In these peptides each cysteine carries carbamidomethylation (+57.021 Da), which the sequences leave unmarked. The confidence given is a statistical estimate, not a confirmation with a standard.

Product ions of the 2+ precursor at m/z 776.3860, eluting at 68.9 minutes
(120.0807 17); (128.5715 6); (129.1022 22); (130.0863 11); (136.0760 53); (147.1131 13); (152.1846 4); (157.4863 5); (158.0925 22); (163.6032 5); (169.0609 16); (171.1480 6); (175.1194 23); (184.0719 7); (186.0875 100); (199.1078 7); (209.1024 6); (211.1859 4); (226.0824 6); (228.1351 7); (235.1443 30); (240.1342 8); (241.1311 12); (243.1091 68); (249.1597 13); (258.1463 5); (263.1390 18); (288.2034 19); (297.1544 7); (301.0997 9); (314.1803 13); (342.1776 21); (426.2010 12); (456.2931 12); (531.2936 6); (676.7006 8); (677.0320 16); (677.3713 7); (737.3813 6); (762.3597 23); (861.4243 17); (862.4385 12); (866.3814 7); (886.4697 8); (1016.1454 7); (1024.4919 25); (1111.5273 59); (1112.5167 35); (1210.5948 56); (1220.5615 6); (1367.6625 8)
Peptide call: NAGVVSYVCANEIR
Estimated confidence: secure
PTMs: only the fixed ones | Mass error: +4.1 ppm | Matched intensity: 65% | Cleavages seen: 10 of 13 | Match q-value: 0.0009 | Residues the ladder does not order: N1-A2, C9-A10, N11-E12
Peaks accounted for: 136.0760 imm(Y), 158.0925 a2, 169.0609 b2-NH3, 175.1194 y1, 186.0875 b2, 226.0824 b3-NH3, 228.1351 internal-AGV, 235.1443 internal-YV-CO, 243.1091 b3, 263.1390 internal-YV, 288.2034 y2, 314.1803 a4, 342.1776 b4, 531.2936 y4, 762.3597 y6, 861.4243 y7, 1024.4919 y8, 1111.5273 y9, 1210.5948 y10

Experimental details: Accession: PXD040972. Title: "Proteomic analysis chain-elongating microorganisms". Sample details: organism: Clostridium kluyveri-dominated enrichment culture; material: cell pellet; medium: mineral medium. Proteins were digested with trypsin. Fragment spectra were generated by HCD and measured on Q Exactive.